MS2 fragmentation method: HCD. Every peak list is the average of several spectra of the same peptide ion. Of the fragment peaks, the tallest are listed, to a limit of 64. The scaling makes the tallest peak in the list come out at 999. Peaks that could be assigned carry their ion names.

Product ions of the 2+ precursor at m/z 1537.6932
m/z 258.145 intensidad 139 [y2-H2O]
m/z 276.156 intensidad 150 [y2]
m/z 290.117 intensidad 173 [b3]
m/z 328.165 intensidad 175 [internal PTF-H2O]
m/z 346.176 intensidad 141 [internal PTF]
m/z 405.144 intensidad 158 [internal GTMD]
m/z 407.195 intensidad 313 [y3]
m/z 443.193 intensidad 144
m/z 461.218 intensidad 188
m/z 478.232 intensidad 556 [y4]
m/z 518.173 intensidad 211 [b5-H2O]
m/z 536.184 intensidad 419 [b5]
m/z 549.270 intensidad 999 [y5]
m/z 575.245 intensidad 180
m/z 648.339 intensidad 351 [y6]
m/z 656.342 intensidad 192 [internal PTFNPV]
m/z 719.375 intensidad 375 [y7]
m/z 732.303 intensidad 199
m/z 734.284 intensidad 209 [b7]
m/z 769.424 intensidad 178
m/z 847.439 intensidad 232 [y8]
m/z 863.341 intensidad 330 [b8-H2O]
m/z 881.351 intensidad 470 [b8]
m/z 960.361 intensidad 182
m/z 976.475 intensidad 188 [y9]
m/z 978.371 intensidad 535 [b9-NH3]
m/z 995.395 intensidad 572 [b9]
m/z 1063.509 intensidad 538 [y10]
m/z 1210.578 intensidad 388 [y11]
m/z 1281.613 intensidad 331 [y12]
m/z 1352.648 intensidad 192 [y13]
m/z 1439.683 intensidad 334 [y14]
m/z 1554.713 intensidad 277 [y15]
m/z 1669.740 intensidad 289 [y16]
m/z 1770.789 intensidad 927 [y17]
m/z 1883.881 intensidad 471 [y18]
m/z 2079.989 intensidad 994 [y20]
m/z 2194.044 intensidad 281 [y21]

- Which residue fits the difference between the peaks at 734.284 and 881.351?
  The gap equals 147.067 and corresponds to phenylalanine (F), which has a residue mass of 147.068.

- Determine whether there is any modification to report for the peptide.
  The answer is no.

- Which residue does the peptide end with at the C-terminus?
  Lysine (K).

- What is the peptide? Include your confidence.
  MGTMDPTFNPVITDDSAAFSEQAVAAMEK
Probability: 0.99

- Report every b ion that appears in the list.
  b3, b5, b7, b8 and b9.

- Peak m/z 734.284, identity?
  The peak at m/z 734.284 is b7: the first 7 residues (MGTMDPT), charge 1+.